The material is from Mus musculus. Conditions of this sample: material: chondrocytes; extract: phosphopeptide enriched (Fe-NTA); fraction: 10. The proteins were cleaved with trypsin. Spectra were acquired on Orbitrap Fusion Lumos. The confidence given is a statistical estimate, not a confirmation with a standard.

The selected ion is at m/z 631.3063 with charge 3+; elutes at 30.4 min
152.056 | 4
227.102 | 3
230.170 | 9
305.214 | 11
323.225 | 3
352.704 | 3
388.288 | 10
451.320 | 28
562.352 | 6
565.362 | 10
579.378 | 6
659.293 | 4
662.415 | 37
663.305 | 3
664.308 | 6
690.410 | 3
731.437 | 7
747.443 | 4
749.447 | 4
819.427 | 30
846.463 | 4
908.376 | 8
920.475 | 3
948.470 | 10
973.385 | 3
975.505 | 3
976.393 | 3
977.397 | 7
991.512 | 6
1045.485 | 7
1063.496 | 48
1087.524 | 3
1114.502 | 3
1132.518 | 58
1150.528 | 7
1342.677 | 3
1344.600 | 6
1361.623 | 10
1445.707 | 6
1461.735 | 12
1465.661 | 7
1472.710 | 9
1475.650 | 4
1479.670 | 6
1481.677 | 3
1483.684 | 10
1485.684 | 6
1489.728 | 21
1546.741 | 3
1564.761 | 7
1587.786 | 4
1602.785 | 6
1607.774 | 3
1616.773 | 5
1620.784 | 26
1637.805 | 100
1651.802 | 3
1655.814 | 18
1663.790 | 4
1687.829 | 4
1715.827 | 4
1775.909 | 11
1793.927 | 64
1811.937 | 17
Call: (+304.21)-RNEDEDS(+79.97)PNK(+304.21), near certain
Modified residues: a TMTpro tag on the N-terminus, phosphorylation on S7 and a TMTpro tag on K10; Chemical formula: C62[13C]14H125N18[15N]4O31P; Theoretical neutral mass: 1890.8970 Da; Mass error: +0.0 ppm; Bonds covered: 7 of 9
Matched peaks: 1132.518 (b_7-98), 1063.496 (b_6), 662.415 (y_3), 819.427 (b_4), 451.320 (y_1), 305.214 (tag ion), 948.470 (b_5), 565.362 (y_2), 731.437 (y_4-98), 1045.485 (b_6-18), 846.463 (y_5-98), 352.704 (b_3(2+)), 920.475 (a_5), 975.505 (y_6-98)